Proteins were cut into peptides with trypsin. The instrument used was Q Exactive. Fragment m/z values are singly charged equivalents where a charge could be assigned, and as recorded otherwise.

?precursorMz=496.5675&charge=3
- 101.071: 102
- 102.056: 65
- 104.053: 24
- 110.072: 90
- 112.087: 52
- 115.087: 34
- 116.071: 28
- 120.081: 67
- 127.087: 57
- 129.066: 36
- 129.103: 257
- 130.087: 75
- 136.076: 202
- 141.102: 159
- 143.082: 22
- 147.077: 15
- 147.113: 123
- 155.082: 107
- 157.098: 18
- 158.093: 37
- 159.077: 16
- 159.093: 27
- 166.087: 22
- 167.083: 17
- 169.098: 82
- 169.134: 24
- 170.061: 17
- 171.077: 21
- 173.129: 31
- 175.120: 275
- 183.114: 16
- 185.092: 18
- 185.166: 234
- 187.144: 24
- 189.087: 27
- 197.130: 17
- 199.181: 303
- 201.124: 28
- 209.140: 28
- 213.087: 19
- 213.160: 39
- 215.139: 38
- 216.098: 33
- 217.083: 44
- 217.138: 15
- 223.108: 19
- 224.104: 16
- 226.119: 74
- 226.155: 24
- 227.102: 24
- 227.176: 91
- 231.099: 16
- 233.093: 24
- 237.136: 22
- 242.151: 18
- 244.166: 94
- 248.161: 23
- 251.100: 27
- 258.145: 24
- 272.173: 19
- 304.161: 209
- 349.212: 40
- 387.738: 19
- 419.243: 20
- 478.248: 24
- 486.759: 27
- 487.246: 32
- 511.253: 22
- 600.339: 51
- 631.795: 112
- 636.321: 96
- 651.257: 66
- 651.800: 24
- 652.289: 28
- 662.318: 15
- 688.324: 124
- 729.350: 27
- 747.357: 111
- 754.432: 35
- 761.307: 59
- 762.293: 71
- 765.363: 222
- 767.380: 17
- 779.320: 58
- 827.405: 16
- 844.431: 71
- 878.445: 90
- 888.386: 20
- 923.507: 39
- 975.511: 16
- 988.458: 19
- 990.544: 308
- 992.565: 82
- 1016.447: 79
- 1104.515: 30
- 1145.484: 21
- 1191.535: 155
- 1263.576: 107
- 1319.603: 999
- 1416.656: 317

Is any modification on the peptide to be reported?
Nope.

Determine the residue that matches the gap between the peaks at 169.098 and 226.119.
Spacing 57.021 -> glycine (G), residue mass 57.021.

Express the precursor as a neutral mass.
That works out to 1486.681 Da: (m/z − 1.00728) × 3.

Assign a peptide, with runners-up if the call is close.
APGASMERPSAEER (prob. 0.99)

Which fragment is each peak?
102.056 (imm(E)), 104.053 (imm(M)), 112.087 (imm(R-NH3)), 141.102 (a2), 158.093 (y1-NH3), 169.098 (b2), 175.120 (y1), 216.098 (GAS internal), 226.119 (b3), 304.161 (y2), 631.795 (y11^2), 688.324 (y6), 827.405 (y7-NH3), 844.431 (y7), 1104.515 (y9), 1191.535 (y10), 1319.603 (y12), 1416.656 (y13)